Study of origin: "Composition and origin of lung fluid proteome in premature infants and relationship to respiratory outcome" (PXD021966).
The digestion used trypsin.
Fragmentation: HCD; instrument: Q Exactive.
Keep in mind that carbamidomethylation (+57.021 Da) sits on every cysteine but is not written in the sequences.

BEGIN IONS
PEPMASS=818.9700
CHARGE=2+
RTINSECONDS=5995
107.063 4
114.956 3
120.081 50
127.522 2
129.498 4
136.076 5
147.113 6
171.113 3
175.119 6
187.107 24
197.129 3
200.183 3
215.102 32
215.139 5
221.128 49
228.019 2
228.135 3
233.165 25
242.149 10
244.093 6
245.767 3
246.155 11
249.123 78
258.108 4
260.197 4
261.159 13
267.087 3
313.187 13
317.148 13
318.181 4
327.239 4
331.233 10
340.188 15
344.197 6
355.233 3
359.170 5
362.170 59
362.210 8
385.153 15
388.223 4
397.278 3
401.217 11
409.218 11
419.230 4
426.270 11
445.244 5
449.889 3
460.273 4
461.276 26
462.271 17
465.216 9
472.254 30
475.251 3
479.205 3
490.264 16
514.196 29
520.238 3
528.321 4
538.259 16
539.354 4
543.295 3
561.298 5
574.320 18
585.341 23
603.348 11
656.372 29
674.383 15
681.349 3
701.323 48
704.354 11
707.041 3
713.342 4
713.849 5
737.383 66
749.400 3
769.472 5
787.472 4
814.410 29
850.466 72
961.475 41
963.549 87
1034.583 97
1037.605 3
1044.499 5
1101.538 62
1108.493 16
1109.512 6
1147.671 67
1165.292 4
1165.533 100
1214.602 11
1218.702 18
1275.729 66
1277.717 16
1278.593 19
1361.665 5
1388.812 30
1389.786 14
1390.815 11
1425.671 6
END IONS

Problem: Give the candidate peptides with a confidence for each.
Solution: TFLGALALIYNEALK [99%]

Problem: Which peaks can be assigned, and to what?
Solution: 120.081 [Imm-F] | 136.076 [Imm-Y] | 147.113 [y_1] | 171.113 [LG internal] | 221.128 [a_2] | 233.165 [FL-CO internal] | 242.149 [LGA internal] | 244.093 [NE internal] | 249.123 [b_2] | 260.197 [y_2] | 261.159 [FL internal] | 313.187 [GALA internal] | 318.181 [FLG internal] | 331.233 [y_3] | 344.197 [b_3-H2O] | 355.233 [LGAL internal] | 362.210 [b_3] | 401.217 [b_4-H2O] | 419.230 [b_4] | 460.273 [y_4] | 461.276 [ALIY internal] | 462.271 [a_5] | 472.254 [b_5-H2O] | 490.264 [b_5] | 520.238 [IYNE internal] | 574.320 [y_5] | 585.341 [b_6-H2O] | 603.348 [b_6] | 656.372 [b_7-H2O] | 674.383 [b_7] | 737.383 [y_6] | 787.472 [b_8] | 850.466 [y_7] | 963.549 [y_8] | 1034.583 [y_9] | 1147.671 [y_10] | 1218.702 [y_11] | 1275.729 [y_12] | 1388.812 [y_13]

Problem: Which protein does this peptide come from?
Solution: Protein S100-A6 (S100A6, P06703), residues 75 to 89.

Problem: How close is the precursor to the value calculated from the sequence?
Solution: The error is +1.1 ppm, given a calculated m/z of 818.9691.